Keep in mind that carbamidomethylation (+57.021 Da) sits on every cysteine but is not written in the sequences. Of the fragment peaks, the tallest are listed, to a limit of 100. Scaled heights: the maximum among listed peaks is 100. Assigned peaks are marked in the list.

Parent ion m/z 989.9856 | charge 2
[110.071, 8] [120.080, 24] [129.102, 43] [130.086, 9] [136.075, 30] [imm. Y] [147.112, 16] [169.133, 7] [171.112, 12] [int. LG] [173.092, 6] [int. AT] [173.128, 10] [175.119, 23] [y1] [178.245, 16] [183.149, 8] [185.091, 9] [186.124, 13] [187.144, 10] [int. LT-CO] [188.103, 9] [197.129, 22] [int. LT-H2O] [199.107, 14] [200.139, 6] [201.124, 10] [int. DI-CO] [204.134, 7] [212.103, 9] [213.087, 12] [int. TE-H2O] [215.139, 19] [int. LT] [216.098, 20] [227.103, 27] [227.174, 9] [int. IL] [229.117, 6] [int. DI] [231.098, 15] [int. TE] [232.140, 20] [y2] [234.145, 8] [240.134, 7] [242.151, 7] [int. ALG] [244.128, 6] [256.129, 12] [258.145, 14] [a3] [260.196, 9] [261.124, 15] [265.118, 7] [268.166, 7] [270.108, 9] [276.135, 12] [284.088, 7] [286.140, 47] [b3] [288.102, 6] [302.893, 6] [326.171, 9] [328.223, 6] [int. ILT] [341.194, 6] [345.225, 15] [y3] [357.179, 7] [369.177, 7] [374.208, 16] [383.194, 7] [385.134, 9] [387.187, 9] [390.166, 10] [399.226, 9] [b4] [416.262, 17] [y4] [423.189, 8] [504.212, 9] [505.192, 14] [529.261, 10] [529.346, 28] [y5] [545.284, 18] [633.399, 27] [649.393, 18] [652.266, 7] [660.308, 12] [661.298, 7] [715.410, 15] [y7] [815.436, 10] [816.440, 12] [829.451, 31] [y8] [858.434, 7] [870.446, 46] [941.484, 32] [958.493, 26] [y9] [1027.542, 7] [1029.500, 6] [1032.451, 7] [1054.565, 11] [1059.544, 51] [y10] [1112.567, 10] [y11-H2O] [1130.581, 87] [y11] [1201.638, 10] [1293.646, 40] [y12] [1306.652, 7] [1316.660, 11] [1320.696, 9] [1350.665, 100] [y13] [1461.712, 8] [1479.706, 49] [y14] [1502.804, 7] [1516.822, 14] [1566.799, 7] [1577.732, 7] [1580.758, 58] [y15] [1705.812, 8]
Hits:
1. GDILTEGYATENGELALGR (0.99)
Modifications: none
Elemental formula: C84H135N23O32
Explained intensity: 50%
Bonds covered: 15 of 18
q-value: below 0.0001
Measured neutral mass: 1977.957 Da

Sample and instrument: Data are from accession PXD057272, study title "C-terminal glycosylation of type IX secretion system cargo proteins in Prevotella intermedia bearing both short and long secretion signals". Sample from Prevotella intermedia ATCC 25611 = DSM 20706. Recorded for this sample: strain: ATCC 25611; medium: brain-heart infusion and tryptic soy broth with hemin, vitamin K and cysteine; time: 24 h growth. The proteins had been digested by trypsin. Instrument for these spectra: Orbitrap Fusion Lumos.